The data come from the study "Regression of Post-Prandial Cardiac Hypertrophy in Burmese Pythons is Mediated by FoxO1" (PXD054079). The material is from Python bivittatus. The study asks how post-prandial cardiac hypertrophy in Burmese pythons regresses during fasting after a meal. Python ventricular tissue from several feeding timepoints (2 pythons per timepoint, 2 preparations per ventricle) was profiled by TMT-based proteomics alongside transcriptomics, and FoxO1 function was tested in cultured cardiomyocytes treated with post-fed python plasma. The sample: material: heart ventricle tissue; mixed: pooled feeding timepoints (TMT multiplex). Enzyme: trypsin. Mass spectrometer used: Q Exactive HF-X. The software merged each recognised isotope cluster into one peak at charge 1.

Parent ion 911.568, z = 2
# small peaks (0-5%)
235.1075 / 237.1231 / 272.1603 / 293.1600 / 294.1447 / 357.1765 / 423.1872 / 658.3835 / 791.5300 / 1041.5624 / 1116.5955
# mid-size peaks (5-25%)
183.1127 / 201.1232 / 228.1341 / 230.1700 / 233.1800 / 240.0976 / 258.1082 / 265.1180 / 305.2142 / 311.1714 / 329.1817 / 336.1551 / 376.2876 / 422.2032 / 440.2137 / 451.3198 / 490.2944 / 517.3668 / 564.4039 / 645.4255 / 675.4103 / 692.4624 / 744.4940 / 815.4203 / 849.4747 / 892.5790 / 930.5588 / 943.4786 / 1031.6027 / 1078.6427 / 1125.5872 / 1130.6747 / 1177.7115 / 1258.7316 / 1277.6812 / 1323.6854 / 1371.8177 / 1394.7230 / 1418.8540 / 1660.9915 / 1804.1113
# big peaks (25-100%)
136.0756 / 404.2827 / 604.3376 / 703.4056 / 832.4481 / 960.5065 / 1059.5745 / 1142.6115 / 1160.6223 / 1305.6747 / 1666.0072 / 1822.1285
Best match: [+304.2071]-VLQVGETVQIK[+304.2071] 0.99
Modifications: a TMTpro tag on the N-terminus and a TMTpro tag on K11
Chemical formula: C70[13C]14H146N16[15N]4O23
Theoretical neutral mass: 1821.1221 Da
Matched intensity: 24%
Backbone bonds with an ion: 9 of 10
Observed mass: 1821.121 Da
Interpreted peaks:
y1 451.3198
y2 564.4039
y3 692.4624
y4 791.5300
y5 892.5790
y7 1078.6427
y8 1177.7115
y10 1418.8540
b1 404.2827
b2 517.3668
b3 645.4255
b4 744.4940
b6 930.5588
b7 1031.6027
b8 1130.6747
b9 1258.7316
b10 1371.8177
a1 376.2876
p 1822.1285
tag ion 305.2142